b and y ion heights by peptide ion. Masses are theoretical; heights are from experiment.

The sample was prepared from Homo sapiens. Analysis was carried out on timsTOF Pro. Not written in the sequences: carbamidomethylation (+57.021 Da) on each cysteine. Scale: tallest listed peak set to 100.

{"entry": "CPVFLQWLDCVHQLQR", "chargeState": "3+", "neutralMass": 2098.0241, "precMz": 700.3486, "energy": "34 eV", "x": [341.193, 357.159, 416.262, 470.743, 504.228, 528.256, 544.320, 584.798, 617.312, 677.838, 681.379, 741.867, 780.448, 798.409, 871.943, 921.478, 970.004, 1055.505, 1354.668], "abundance": [100, 13, 62, 77, 30, 58, 46, 55, 12, 57, 43, 80, 25, 27, 56, 44, 81, 64, 33], "assignment": ["y_5^2", "b_3", "y_3", "y_7^2", "b_4", "y_8^2", "y_4", "y_9^2", "b_5", "y_10^2", "y_5", "y_11^2", "y_6", "y_12^2", "y_13^2", "y_14^2", "y_15^2", "y_8", "y_10"]}

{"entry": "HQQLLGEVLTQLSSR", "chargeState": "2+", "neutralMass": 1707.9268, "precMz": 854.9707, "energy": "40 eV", "x": [266.125, 349.183, 394.183, 462.267, 507.267, 590.326, 620.352, 677.373, 691.373, 804.457, 806.416, 903.526, 1018.568, 1032.568, 1089.590, 1202.674, 1315.758, 1443.817, 1571.875], "abundance": [100, 75, 35, 40, 80, 56, 36, 60, 60, 42, 10, 44, 21, 24, 31, 37, 29, 26, 25], "assignment": ["b_2", "y_3", "b_3", "y_4", "b_4", "y_5", "b_5", "b_6", "y_6", "y_7", "b_7", "y_8", "b_9", "y_9", "y_10", "y_11", "y_12", "y_13", "y_14"]}

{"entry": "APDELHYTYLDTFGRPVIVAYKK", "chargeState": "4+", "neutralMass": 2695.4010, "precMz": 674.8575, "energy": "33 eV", "x": [275.208, 332.158, 413.167, 413.690, 438.271, 464.214, 509.308, 526.251, 545.746, 565.856, 602.288, 608.377, 639.390, 659.801, 663.310, 689.914, 721.461, 747.427, 803.969, 812.370, 826.373, 885.501, 917.582, 927.421, 936.025, 1017.557, 1086.086, 1090.484, 1094.557, 1130.076, 1318.595], "abundance": [46, 39, 49, 56, 42, 9, 7, 38, 48, 61, 43, 63, 48, 29, 59, 7, 26, 100, 61, 23, 18, 34, 34, 37, 65, 42, 38, 39, 31, 34, 23], "assignment": ["y_2", "b_6^2", "b_4", "b_7^2", "y_3", "b_8^2", "y_4", "b_5", "b_9^2", "y_10^2", "b_10^2", "y_5", "y_11^2", "b_11^2", "b_6", "y_12^2", "y_6", "y_13^2", "y_14^2", "b_14^2", "b_7", "y_15^2", "y_8", "b_8", "y_16^2", "y_17^2", "y_18^2", "b_9", "b_19^2", "b_20^2", "b_11"]}

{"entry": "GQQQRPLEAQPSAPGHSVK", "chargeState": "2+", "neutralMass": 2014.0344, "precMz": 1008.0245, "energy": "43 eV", "x": [598.306, 624.346, 695.383, 808.442, 879.468, 1007.527, 1008.522, 1136.581, 1391.703], "abundance": [11, 6, 22, 13, 10, 26, 100, 12, 5], "assignment": ["b_5", "y_6", "y_7", "b_7", "y_9", "y_10", "b_9", "b_10", "b_13"]}

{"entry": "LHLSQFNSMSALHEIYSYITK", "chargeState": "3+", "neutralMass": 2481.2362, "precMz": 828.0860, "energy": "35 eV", "x": [251.150, 361.245, 364.234, 451.266, 611.340, 712.875, 840.436, 887.487, 952.467, 1016.496, 1016.530, 1060.012, 1116.554, 1118.049, 1145.541, 1266.673], "abundance": [100, 78, 22, 12, 14, 46, 14, 23, 61, 39, 41, 46, 25, 61, 14, 12], "assignment": ["b_2", "y_3", "b_3", "b_4", "y_5", "y_12^2", "b_7", "y_7", "y_16^2", "y_17^2", "y_8", "y_18^2", "y_19^2", "b_19^2", "b_10", "y_10"]}

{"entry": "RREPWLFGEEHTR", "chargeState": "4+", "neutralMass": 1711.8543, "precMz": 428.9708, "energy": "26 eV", "x": [276.167, 313.210, 363.196, 413.226, 419.738, 438.204, 493.272, 521.783, 539.305, 542.268, 586.304, 650.825, 671.311, 725.384, 728.332, 838.468, 875.401, 988.485], "abundance": [35, 37, 36, 59, 35, 6, 26, 31, 38, 100, 51, 20, 18, 11, 14, 6, 24, 22], "assignment": ["y_2", "b_2", "b_5^2", "y_3", "b_6^2", "y_7^2", "b_7^2", "b_8^2", "b_4", "y_4", "b_9^2", "b_10^2", "y_5", "b_5", "y_6", "b_6", "y_7", "y_8"]}

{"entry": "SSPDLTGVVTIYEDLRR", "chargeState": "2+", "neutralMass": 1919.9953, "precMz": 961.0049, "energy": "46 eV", "x": [387.151, 444.304, 559.331, 601.283, 658.304, 757.373, 851.437], "abundance": [50, 100, 14, 54, 85, 49, 31], "assignment": ["b_4", "y_3", "y_4", "b_6", "b_7", "b_8", "y_6"]}

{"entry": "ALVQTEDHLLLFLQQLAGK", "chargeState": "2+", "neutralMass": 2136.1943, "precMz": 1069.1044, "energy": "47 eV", "x": [204.134, 275.171, 284.197, 388.255, 412.255, 513.303, 516.314, 642.346, 644.373, 757.373, 757.457, 894.432, 904.525, 1007.516, 1120.600, 1233.684, 1243.777, 1380.836, 1495.863], "abundance": [87, 59, 72, 81, 12, 99, 65, 31, 33, 29, 13, 100, 12, 12, 45, 66, 13, 12, 27], "assignment": ["y_2", "y_3", "b_3", "y_4", "b_4", "b_5", "y_5", "b_6", "y_6", "b_7", "y_7", "b_8", "y_8", "b_9", "b_10", "b_11", "y_11", "y_12", "y_13"]}

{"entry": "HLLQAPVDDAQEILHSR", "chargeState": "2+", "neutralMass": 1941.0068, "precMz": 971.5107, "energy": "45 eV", "x": [251.150, 364.234, 399.210, 492.293, 512.294, 563.330, 625.378, 754.421, 759.451, 874.478, 953.516, 989.505, 1060.542, 1068.543, 1183.570, 1282.639, 1317.643, 1379.691, 1450.729, 1691.871], "abundance": [50, 86, 49, 20, 23, 100, 91, 8, 16, 86, 43, 8, 20, 8, 16, 19, 41, 20, 24, 21], "assignment": ["b_2", "b_3", "y_3", "b_4", "y_4", "b_5", "y_5", "y_6", "b_7", "b_8", "y_8", "b_9", "b_10", "y_9", "y_10", "y_11", "b_12", "y_12", "y_13", "y_15"]}

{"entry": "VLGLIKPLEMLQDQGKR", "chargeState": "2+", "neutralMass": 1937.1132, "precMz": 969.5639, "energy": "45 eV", "x": [488.294, 496.349, 603.321, 624.444, 975.504, 1314.683], "abundance": [100, 97, 34, 45, 72, 41], "assignment": ["y_4", "b_5", "y_5", "b_6", "y_8", "y_11"]}

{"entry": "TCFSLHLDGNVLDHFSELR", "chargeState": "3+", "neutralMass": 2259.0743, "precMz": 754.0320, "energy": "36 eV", "x": [262.086, 288.203, 394.706, 409.154, 417.246, 430.210, 452.220, 496.186, 504.278, 508.762, 516.234, 558.296, 573.256, 609.270, 622.790, 643.828, 651.346, 701.341, 746.329, 757.884, 788.405, 805.375, 826.413, 859.413, 878.909, 882.955, 903.432, 922.425, 926.471, 974.440, 986.947, 1000.005, 1016.516, 1031.462, 1043.489, 1080.021, 1115.584, 1145.504, 1244.573, 1286.649, 1472.684], "abundance": [85, 23, 37, 29, 48, 54, 24, 52, 62, 100, 59, 70, 28, 30, 39, 34, 49, 34, 79, 20, 56, 32, 86, 21, 7, 38, 44, 15, 45, 19, 41, 70, 42, 23, 22, 78, 7, 38, 9, 23, 33], "assignment": ["b_2", "y_2", "y_6^2", "b_3", "y_3", "b_7^2", "y_7^2", "b_4", "y_4", "y_8^2", "b_9^2", "y_9^2", "b_10^2", "b_5", "b_11^2", "y_11^2", "y_5", "y_12^2", "b_6", "y_13^2", "y_6", "b_14^2", "y_14^2", "b_7", "b_15^2", "y_15^2", "y_7", "b_16^2", "y_16^2", "b_8", "b_17^2", "y_17^2", "y_8", "b_9", "b_18^2", "y_18^2", "y_9", "b_10", "b_11", "y_11", "b_13"]}

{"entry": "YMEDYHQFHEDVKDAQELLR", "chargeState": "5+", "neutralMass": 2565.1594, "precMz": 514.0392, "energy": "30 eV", "x": [288.203, 401.287, 484.184, 486.777, 530.330, 536.311, 539.181, 593.825, 658.388, 702.244, 729.425, 748.283, 800.410, 844.452, 864.439, 919.378, 932.969, 1071.616, 1186.643], "abundance": [47, 59, 43, 82, 84, 42, 37, 100, 38, 23, 9, 32, 70, 71, 48, 18, 11, 20, 8], "assignment": ["y_2", "y_3", "b_7^2", "y_8^2", "y_4", "y_9^2", "b_4", "y_10^2", "y_5", "b_5", "y_6", "b_11^2", "y_13^2", "y_7", "y_14^2", "b_14^2", "y_15^2", "y_9", "y_10"]}

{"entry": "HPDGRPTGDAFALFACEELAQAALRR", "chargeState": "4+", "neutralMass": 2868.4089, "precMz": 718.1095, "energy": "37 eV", "x": [235.119, 331.220, 444.304, 449.783, 467.212, 514.304, 578.825, 586.378, 611.784, 658.841, 668.326, 694.359, 714.437, 767.893, 777.378, 824.435, 857.394, 859.954, 933.417], "abundance": [32, 44, 32, 16, 9, 39, 56, 15, 100, 45, 7, 64, 33, 28, 32, 52, 23, 24, 27], "assignment": ["b_2", "y_2", "y_3", "y_8^2", "b_9^2", "y_9^2", "y_10^2", "y_5", "b_12^2", "y_11^2", "b_13^2", "y_12^2", "y_6", "y_13^2", "b_15^2", "y_14^2", "b_16^2", "y_15^2", "b_9"]}

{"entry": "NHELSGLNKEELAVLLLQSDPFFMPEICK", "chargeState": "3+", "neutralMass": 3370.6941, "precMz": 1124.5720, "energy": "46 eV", "x": [252.109, 307.143, 381.152, 420.228, 433.212, 494.236, 581.268, 584.780, 646.323, 682.844, 718.362, 749.839, 751.373, 767.897, 777.363, 824.439, 862.923, 865.416, 880.981, 919.465, 924.432, 937.523, 993.511, 1001.552, 1004.518, 1045.068, 1071.500, 1102.582, 1125.581, 1168.553, 1224.642, 1251.596, 1283.580, 1298.176, 1363.697, 1364.680, 1367.713, 1370.612, 1498.671, 1533.286, 1534.786], "abundance": [12, 11, 11, 48, 15, 24, 46, 26, 45, 26, 23, 26, 11, 29, 18, 100, 9, 10, 25, 11, 15, 21, 9, 14, 23, 29, 17, 11, 37, 25, 10, 5, 16, 16, 29, 19, 16, 21, 9, 17, 17], "assignment": ["b_2", "y_2", "b_3", "y_3", "b_8^2", "b_4", "b_5", "y_9^2", "y_5", "b_12^2", "b_13^2", "y_12^2", "b_7", "b_14^2", "y_6", "b_15^2", "y_14^2", "b_8", "b_16^2", "y_15^2", "y_7", "b_17^2", "b_9", "b_18^2", "y_17^2", "b_19^2", "y_8", "b_20^2", "y_19^2", "y_9", "b_22^2", "b_11", "y_10", "b_23^2", "b_24^2", "b_12", "y_23^2", "y_11", "y_12", "b_27^2", "b_14"]}